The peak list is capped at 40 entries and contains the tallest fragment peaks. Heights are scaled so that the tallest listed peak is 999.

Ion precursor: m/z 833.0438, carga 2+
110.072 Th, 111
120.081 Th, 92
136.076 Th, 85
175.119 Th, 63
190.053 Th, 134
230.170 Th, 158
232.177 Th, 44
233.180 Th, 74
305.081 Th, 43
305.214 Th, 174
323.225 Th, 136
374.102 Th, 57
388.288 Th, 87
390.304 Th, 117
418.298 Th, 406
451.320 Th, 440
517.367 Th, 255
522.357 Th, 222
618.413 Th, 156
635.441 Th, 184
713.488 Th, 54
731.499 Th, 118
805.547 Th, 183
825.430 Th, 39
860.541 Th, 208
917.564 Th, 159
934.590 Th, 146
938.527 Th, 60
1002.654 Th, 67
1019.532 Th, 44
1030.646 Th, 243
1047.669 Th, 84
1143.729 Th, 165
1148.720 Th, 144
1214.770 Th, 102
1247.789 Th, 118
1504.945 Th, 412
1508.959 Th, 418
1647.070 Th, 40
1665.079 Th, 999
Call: (tmtpro)-LVTLEGLLAK(tmtpro) (firm, 99%)
Modifications: a TMTpro tag on the N-terminus and a TMTpro tag on K10
Calculated mass: 1664.0733 Da
Intensity explained: 69%
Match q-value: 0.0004
Identified fragments: precursor (1665.079); y1 (451.320); b1 (418.298); b2 (517.367); b7 (1030.646); y2 (522.357); b5 (860.541); y3 (635.441); y5 (805.547); intact tag (305.214); b8 (1143.729); b6 (917.564); b3 (618.413); y6 (934.590); y8 (1148.720); y9 (1247.789); b4 (731.499); a1 (390.304); b9 (1214.770); y7 (1047.669); a7 (1002.654); b4-H2O (713.488)

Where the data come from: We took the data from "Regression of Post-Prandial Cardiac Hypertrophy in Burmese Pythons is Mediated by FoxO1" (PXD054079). The biological source of the sample is Python bivittatus. Experimental condition: material: heart ventricle tissue; mixed: pooled feeding timepoints (TMT multiplex). Protein digestion was performed with trypsin. Instrument = Q Exactive HF-X. The peak lists were processed by MaxQuant, which moves fragments of known charge to their 1+ m/z.